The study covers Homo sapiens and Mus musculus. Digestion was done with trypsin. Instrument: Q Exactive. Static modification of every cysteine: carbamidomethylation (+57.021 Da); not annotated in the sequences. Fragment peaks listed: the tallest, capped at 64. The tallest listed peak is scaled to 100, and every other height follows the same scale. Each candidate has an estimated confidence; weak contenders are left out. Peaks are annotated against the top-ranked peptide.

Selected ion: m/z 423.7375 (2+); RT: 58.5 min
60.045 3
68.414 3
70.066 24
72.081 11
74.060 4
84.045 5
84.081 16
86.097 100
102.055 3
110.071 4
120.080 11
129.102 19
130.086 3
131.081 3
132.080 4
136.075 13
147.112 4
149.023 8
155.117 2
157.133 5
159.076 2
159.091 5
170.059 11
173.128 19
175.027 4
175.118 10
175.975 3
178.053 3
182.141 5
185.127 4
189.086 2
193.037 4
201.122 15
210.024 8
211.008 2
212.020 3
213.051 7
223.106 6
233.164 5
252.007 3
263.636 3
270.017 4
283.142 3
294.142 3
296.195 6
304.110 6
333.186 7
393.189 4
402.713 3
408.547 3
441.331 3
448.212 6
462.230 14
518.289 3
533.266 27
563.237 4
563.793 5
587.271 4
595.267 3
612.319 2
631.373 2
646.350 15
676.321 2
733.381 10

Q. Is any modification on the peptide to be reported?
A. Modifications to report: none.

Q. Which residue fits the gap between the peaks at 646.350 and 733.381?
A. Observed 87.031, residue mass 87.032, matched to serine (S).

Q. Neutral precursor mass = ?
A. Take the m/z, subtract 1.00728, multiply what remains by 2, and you get 845.460 Da.

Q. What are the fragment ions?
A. 175.118 y1 | 333.186 y3 | 462.230 y4 | 533.266 y5 | 646.350 y6 | 733.381 y7 | 201.122 b2 | 223.106 y4-NH3++ | 296.195 b3-H2O | 173.128 a2 | 131.081 AS-CO internal | 157.133 LA-CO internal | 159.076 AS internal | 185.127 LA internal | 60.045 imm. S | 84.045 imm. E-H2O | 86.097 imm. L/I | 102.055 imm. E

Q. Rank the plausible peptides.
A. LSLAEASR
Reliability: 0.99

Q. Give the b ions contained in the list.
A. b2.